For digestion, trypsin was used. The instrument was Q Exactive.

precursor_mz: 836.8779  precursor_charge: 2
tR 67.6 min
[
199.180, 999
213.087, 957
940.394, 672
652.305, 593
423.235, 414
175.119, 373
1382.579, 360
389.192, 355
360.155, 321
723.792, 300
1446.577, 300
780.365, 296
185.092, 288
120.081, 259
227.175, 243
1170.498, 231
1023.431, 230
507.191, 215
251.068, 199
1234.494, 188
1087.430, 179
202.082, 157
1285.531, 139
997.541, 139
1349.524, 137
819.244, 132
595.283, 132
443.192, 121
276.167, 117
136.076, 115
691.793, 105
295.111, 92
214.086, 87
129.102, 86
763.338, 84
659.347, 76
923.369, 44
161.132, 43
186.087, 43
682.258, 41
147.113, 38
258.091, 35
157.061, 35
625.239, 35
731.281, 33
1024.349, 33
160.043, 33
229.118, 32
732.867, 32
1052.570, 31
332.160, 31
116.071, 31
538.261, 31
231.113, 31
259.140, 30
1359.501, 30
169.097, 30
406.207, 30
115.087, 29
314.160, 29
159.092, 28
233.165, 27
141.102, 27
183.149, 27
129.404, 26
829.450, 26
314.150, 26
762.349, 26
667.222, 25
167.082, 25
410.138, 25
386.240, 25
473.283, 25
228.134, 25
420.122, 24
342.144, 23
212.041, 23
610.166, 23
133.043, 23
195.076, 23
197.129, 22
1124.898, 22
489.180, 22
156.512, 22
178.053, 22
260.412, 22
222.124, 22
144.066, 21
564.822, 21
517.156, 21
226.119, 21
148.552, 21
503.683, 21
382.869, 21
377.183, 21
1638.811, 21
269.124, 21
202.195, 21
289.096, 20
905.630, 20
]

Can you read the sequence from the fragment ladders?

Precursor (2+) at m/z 836.8779: neutral mass 1671.741 Da.

Reading the y ions from the C-terminus, with water plus a proton (19.018) as the start:
y1 175.119: +156.101 = R
y2 276.167: +101.048 = T
y3 423.235: +147.068 = F
y4 538.261: +115.026 = D
y5 595.283: +57.022 = G
y6 652.305: +57.022 = G
y7 780.365: +128.060 = Q
y8 940.394: +160.029 = C(+57.02)
y9 1087.430: +147.036 = M(+15.99)
y10 1234.494: +147.064 = F
y11 1349.524: +115.030 = D
y12 1446.577: +97.053 = P
From the last y ion up to MH+: 226.17 = tentatively L/I + L/I

Partial sequence: {226.17}PDFM[Oxidation]C[Carbamidomethyl]QGGDFTR.

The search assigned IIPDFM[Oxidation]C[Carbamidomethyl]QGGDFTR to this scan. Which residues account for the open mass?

226.17 Da is II, whose residues add up to 226.168.
Calculated mass 1671.739 Da; observed 1671.741 Da.

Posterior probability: 0.99
Matched peaks: y(1) (175.119) | y(2) (276.167) | y(3) (423.235) | y(4) (538.261) | y(5) (595.283) | y(6) (652.305) | y(7) (780.365) | y(8) (940.394) | y(9) (1087.430) | y(10) (1234.494) | y(11) (1349.524) | y(12) (1446.577) | y(12)++ (723.792) | b(2) (227.175) | y(2)-NH3 (259.140) | y(3)-NH3 (406.207) | y(7)-H2O (762.349) | y(7)-NH3 (763.338) | y(8)-NH3 (923.369) | y(9)-CH4SO (1023.431) | y(10)-CH4SO (1170.498) | y(11)-CH4SO (1285.531) | y(12)-CH4SO (1382.579) | y(12)-CH4SO++ (691.793) | a(2) (199.180) | internal-PD-CO (185.092) | internal-QG (186.087) | internal-PD (213.087) | internal-C[Carbamidomethyl]Q (289.096) | internal-FM[Oxidation] (295.111) | internal-PDF (360.155) | internal-DFM[Oxidation] (410.138) | internal-PDFM[Oxidation] (507.191) | internal-PDFM[Oxidation]C[Carbamidomethyl] (667.222) | imm. F (120.081) | imm. C(cam) (133.043)